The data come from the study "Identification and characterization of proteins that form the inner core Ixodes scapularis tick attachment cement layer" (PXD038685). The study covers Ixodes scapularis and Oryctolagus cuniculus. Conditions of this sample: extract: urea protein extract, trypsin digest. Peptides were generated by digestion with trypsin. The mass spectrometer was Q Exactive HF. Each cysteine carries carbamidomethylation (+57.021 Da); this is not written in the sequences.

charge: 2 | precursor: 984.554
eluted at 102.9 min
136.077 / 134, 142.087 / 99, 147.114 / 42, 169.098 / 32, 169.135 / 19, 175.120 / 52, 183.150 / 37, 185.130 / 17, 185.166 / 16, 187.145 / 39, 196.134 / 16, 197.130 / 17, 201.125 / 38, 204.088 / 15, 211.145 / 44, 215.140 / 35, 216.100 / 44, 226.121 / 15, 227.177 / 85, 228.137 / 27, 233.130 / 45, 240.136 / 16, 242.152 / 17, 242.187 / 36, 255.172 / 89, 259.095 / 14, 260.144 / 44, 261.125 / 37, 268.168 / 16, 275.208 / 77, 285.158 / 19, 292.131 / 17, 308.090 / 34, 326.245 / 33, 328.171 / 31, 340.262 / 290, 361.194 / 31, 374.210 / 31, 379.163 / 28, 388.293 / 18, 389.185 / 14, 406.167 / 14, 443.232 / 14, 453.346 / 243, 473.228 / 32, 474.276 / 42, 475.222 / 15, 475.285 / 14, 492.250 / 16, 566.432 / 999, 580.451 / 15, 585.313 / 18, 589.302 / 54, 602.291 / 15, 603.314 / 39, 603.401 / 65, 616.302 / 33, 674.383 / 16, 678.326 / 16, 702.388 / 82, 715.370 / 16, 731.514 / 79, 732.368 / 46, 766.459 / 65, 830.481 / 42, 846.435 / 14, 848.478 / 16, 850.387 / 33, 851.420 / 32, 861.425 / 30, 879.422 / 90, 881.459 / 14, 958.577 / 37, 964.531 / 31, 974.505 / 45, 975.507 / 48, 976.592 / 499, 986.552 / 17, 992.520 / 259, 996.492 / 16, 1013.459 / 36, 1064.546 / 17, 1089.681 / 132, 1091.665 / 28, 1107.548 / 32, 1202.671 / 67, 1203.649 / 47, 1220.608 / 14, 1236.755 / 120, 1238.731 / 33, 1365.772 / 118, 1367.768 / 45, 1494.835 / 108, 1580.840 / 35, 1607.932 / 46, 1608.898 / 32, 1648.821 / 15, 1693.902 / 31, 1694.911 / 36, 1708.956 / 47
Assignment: KMTLEEFLPIYSQIKK
Probability: 99%
Modified residues: none
Chemical formula: C92H150N20O25S
Calculated monoisotopic mass: 1967.0802 Da
Matched intensity: 44%
Cleavages seen: 11 of 15
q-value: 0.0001
Order not fixed by the main ion series: K1-M2, P9-I10, Y11-Q13
Peaks accounted for: 147.114 y1, 275.208 y2, 388.293 y3, 766.459 y6, 976.592 y8, 1089.681 y9, 1236.755 y10, 1365.772 y11, 1494.835 y12, 1607.932 y13, 1708.956 y14, 260.144 b2, 361.194 b3, 474.276 b4, 603.314 b5, 732.368 b6, 879.422 b7, 992.520 b8, 1202.671 b10, 1580.840 b13, 1693.902 b14, 958.577 y8-18, 674.383 y11-18^2, 585.313 b5-18, 861.425 b7-18, 974.505 b8-18, 975.507 b8-17, 964.531 a8, 374.210 int. PIY, 379.163 int. YSQ, 406.167 int. EEF, 473.228 int. TLEE, 475.222 int. MTLE, 492.250 int. IYSQ, 589.302 int. PIYSQ, 702.388 int. PIYSQI, 136.077 imm Y, 1694.911 b14 13C